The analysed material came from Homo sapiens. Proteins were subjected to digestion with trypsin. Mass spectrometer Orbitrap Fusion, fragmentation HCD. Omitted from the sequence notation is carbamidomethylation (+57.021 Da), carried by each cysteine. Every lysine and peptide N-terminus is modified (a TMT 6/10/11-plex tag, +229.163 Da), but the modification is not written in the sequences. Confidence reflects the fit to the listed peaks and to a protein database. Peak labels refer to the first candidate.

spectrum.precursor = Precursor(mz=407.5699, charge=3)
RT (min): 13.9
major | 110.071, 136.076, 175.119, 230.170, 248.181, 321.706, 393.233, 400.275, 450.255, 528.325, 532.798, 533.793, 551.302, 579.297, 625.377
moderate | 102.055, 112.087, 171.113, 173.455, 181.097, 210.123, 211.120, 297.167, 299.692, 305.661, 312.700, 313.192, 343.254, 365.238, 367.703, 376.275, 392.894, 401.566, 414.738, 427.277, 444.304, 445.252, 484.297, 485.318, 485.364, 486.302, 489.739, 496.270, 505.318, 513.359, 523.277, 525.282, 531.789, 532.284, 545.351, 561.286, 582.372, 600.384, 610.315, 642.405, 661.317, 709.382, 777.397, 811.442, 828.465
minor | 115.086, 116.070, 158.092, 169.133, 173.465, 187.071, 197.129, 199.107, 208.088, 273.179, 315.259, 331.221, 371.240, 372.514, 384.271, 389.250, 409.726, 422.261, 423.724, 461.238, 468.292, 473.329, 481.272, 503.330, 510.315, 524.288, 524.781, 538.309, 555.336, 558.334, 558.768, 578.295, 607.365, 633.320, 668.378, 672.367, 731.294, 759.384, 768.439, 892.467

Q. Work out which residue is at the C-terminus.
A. R, that is, arginine.

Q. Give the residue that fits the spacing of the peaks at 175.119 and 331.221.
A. Subtraction gives 156.102, which matches the residue mass of arginine (R) (156.101).

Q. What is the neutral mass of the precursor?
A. M = (m/z − 1.00728) × 3 = 1219.688 Da.

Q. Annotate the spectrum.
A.
175.119	y1 +R
331.221	y2 +R
444.304	y3 +L
545.351	y4 +T
273.179	y4++
642.405	y5 +P
321.706	y5++
828.465	y7 +GE
414.738	y7++
393.233	b1 +Y
450.255	b2 +G
579.297	b3 +E
777.397	b5 +PT
158.092	y1-NH3
427.277	y3-NH3
528.325	y4-NH3
625.377	y5-NH3
312.700	y5-H2O++
313.192	y5-NH3++
811.442	y7-NH3
561.286	b3-H2O
759.384	b5-H2O
365.238	a1
422.261	a2
551.302	a3
401.566	parent-H2O+++
171.113	internal PT-CO
181.097	internal PT-H2O
187.071	internal GE
199.107	internal PT
371.240	internal TLR
468.292	internal PTLR
102.055	imm. E
112.087	imm. R-NH3
136.076	imm. Y
230.170	whole tag

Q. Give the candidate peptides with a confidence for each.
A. YGEPTLRR
Match probability: 99%